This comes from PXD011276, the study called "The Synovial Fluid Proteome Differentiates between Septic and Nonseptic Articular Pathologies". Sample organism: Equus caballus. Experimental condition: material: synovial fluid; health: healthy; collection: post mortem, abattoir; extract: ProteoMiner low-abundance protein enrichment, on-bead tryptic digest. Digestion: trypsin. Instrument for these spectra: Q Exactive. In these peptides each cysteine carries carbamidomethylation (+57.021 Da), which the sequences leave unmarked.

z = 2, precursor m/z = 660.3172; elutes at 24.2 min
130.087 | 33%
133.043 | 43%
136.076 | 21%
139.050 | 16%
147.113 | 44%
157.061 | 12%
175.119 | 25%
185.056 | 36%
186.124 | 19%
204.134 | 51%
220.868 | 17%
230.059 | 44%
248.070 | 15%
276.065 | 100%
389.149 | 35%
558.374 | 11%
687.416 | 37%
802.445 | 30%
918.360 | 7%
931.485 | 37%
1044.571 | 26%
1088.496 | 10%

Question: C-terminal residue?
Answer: Lysine, written K.

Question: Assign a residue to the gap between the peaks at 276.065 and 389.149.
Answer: That is a gap of 113.084, so it matches leucine or isoleucine (L/I) (residue mass 113.084).

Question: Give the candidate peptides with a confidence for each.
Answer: CDLEDERVVGK (0.99)

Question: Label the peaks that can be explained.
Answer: 276.065 b2 | 204.134 y2 | 147.113 y1 | 133.043 a1 | 687.416 y6 | 931.485 y8 | 389.149 b3 | 130.087 y1-NH3 | 802.445 y7 | 1044.571 y9 | 186.124 y2-H2O | 248.070 a2 | 558.374 y5 | 918.360 b7

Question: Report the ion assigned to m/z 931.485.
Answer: The ion y8 accounts for m/z 931.485: the last 8 residues (EDERVVGK), charge 1+.

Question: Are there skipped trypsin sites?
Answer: 1 found, after R7.